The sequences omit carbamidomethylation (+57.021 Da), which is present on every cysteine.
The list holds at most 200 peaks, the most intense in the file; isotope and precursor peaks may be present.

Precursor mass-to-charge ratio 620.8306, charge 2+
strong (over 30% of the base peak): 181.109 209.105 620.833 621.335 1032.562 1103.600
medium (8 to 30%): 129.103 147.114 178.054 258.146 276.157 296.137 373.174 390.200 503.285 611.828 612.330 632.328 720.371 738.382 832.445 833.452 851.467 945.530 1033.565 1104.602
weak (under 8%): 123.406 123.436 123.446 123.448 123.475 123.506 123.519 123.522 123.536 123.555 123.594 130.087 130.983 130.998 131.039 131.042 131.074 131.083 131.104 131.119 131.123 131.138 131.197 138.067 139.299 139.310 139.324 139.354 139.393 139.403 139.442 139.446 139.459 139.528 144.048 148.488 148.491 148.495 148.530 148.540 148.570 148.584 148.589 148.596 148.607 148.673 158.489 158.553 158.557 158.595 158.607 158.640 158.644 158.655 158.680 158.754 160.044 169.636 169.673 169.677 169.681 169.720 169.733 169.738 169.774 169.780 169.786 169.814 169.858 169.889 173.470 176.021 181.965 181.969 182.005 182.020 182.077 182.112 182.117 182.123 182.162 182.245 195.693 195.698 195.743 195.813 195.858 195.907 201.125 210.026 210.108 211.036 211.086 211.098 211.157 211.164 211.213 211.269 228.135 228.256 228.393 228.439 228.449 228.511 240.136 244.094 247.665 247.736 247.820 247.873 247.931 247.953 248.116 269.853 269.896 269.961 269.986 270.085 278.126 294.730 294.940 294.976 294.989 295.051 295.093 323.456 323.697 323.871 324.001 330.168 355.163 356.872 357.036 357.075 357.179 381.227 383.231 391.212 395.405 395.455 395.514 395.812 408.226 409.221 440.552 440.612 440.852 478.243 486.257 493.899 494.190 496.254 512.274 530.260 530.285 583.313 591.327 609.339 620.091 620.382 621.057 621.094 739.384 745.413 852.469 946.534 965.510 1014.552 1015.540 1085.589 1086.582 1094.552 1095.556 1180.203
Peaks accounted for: 129.10 y1-H2O | 130.09 y1-NH3 | 147.11 y1 | 181.11 a2 | 201.13 SI internal | 209.11 b2 | 210.11 b2 isotope | 228.14 IN internal | 244.09 NE internal | 258.15 y2-H2O | 276.16 y2 | 278.13 b3-H2O | 296.14 b3 | 330.17 SLE internal | 357.18 EIN internal | 373.17 y3-NH3 | 381.23 a4 | 390.20 y3 | 391.21 b4-H2O | 409.22 b4 | 478.24 b5-H2O | 486.26 y4-NH3 | 496.25 b5 | 503.29 y4 | 591.33 b6-H2O | 609.34 b6 | 611.83 precursor-H2O++ | 612.33 precursor-H2O++ isotope | 620.83 precursor++ | 621.34 precursor++ isotope | 632.33 y5 | 720.37 b7-H2O | 738.38 b7 | 739.38 b7 isotope | 745.41 y6 | 832.45 y7 | 833.45 y7 isotope | 851.47 b8 | 852.47 b8 isotope | 945.53 y8 | 946.53 y8 isotope | 965.51 b9 | 1014.55 y9-H2O | 1015.54 y9-NH3 | 1032.56 y9 | 1033.57 y9 isotope | 1085.59 y10-H2O | 1094.55 b10 | 1095.56 b10 isotope | 1103.60 y10 | 1104.60 y10 isotope
Ranked matches:
1. HASISLEINEK | high
Modifications: none; Chemical formula: C53H89N15O19; Theoretical neutral mass: 1239.6459 Da; Share of listed intensity explained: 63%; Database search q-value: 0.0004; From protein: ATP synthase subunit alpha (atpA, Q1Q3H2); Location: 468-478; Protein's organism: Kuenenia stuttgartiensis; Neutral mass: 1239.647 Da; Order taken from the database: none

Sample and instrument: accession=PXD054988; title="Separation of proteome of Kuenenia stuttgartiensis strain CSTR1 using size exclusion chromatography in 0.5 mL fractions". The sample analysed here came from Candidatus Kuenenia stuttgartensis. Sample details: run type: fraction series; strain: CSTR1; material: cell extract; extract: size exclusion fraction F18 (0.5 mL); fraction: F18. The proteins underwent trypsin digestion. Peptides were fragmented with HCD and the spectra were recorded on Orbitrap Fusion.